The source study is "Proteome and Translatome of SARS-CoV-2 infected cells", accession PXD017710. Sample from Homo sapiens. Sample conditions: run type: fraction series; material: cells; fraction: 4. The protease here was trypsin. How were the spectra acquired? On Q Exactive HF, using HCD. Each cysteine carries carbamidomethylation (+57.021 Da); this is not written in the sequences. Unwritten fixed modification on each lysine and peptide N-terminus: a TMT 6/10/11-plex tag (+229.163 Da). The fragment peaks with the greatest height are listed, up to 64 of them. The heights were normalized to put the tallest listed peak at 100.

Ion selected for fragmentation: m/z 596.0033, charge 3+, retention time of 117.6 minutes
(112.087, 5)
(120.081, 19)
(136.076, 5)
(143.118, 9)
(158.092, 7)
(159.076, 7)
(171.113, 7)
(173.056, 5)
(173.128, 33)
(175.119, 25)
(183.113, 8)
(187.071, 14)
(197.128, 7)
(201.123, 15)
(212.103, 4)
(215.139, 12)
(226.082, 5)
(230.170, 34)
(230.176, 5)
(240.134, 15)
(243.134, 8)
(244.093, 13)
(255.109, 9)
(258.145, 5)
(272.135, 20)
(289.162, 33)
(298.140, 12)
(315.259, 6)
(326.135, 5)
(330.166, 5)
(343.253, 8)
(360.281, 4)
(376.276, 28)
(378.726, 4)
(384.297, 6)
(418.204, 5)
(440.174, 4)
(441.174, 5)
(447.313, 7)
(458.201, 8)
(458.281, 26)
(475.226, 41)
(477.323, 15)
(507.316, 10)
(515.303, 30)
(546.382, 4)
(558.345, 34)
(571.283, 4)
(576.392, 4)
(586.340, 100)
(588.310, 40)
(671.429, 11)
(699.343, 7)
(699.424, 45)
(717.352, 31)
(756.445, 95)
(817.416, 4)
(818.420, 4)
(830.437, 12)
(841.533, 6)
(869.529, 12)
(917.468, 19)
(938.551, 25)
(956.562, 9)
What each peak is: {"586.340": "b4", "756.445": "b6", "699.424": "b5", "475.226": "y4", "588.310": "y5", "558.345": "a4", "230.170": "intact tag", "289.162": "y2", "173.128": "internal-LS-CO", "717.352": "y6", "515.303": "b3", "458.281": "b2", "938.551": "b8-H2O", "175.119": "y1", "272.135": "y2-NH3", "917.468": "y8", "201.123": "internal-LS", "240.134": "internal-GLS-H2O", "187.071": "internal-GE", "244.093": "internal-EN", "830.437": "y7", "869.529": "b7", "215.139": "internal-LE-CO", "671.429": "a5", "956.562": "b8", "143.118": "internal-LG-CO", "458.201": "y4-NH3", "183.113": "internal-LS-H2O", "343.253": "b1", "243.134": "internal-LE", "699.343": "y6-H2O", "158.092": "y1-NH3", "159.076": "internal-GE-CO", "171.113": "internal-LG", "841.533": "a7", "315.259": "a1", "258.145": "internal-GLS", "173.056": "internal-DG", "418.204": "y3", "112.087": "imm R-NH3", "226.082": "internal-EN-H2O", "330.166": "internal-SLE", "571.283": "y5-NH3"}
Peptide: LDGALGLSLEIGENR
Match confidence: very high, 99%
Mods: only the fixed ones | Chemical formula: C74[13C]4H133N20[15N]O26 | Monoisotopic mass: 1784.9835 Da | Precursor error: +2.5 ppm | Explained intensity: 84% | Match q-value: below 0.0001 | From protein: PIH1 domain-containing protein 1 (PIH1D1, Q9NWS0) | Residues: 229-243 | Residues the ladder does not order: none